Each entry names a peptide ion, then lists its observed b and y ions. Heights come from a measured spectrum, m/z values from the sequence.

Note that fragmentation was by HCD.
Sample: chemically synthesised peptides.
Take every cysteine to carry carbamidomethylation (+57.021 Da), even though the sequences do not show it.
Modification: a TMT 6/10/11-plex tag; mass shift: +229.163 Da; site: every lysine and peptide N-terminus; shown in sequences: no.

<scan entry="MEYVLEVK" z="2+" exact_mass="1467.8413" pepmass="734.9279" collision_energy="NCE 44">
<moz>361.211 376.276 475.344 490.253 604.387 653.317 717.471 752.385 816.539 865.469 979.603 994.512 1093.580 1108.645</moz>
<height>0.360 0.590 0.380 1.000 0.250 0.880 0.290 0.570 0.120 0.330 0.080 0.300 0.040 0.040</height>
<ann>"b1" "y1" "y2" "b2" "y3" "b3" "y4" "b4" "y5" "b5" "y6" "b6" "b7" "y7"</ann>
</scan>

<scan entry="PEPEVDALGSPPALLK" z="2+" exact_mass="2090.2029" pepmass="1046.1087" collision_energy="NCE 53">
<moz>327.223 376.276 456.266 489.360 553.318 602.444 673.481 682.361 770.534 781.429 867.586 896.456 967.493 1080.578</moz>
<height>0.100 0.550 1.000 0.190 0.090 0.060 0.020 0.350 0.060 0.060 0.020 0.400 0.090 0.010</height>
<ann>"b1" "y1" "b2" "y2" "b3" "y3" "y4" "b4" "y5" "b5" "y6" "b6" "b7" "b8"</ann>
</scan>

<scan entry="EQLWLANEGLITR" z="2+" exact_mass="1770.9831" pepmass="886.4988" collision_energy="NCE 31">
<moz>175.119 276.167 359.213 389.251 487.271 502.335 559.356 600.355 688.399 786.435 802.442 873.479 899.519 970.556 986.563 1084.599 1172.642 1213.641 1270.663 1285.726 1383.747 1413.785 1496.831 1597.879</moz>
<height>0.620 0.160 0.900 0.110 0.960 0.040 0.800 1.000 0.100 0.710 0.230 0.510 0.470 0.300 0.470 0.090 0.510 0.190 0.130 0.260 0.130 0.280 0.060 0.070</height>
<ann>"y1" "y2" "b1" "y3" "b2" "y4" "y5" "b3" "y6" "b4" "y7" "y8" "b5" "b6" "y9" "b7" "y10" "b8" "b9" "y11" "b10" "y12" "b11" "b12"</ann>
</scan>